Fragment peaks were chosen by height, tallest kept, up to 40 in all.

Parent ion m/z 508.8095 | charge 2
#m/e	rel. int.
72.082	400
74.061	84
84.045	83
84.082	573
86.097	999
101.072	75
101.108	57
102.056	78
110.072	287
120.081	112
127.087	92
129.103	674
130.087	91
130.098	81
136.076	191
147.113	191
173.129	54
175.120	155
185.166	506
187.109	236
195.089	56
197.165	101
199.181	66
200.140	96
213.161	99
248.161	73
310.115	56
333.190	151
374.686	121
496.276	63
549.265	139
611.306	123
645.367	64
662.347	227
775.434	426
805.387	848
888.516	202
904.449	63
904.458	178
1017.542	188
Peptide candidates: {"KLLLTDTGR": "99%"}
Mods: none; Chemical formula: C44H81N13O14; Calculated monoisotopic mass: 1015.6026 Da; Intensity explained: 36%; Bonds covered: 6 of 8
Peak identities: {"L/I immonium": 86.097, "K-NH3 immonium": 84.082, "y7+": 775.434, "y6+": 662.347, "y8+": 888.516, "y1+": 175.120, "y3+": 333.190, "y5+": 549.265, "T immonium": 74.061, "a1+": 101.108}

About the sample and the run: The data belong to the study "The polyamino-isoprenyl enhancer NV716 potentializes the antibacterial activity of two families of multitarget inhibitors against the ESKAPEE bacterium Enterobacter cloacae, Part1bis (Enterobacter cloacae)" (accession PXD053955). Source organism: Enterobacter cloacae. The protein sample was treated with trypsin for digestion. The data come from Q Exactive Plus. Fragment m/z values are singly charged equivalents where a charge could be assigned, and as recorded otherwise.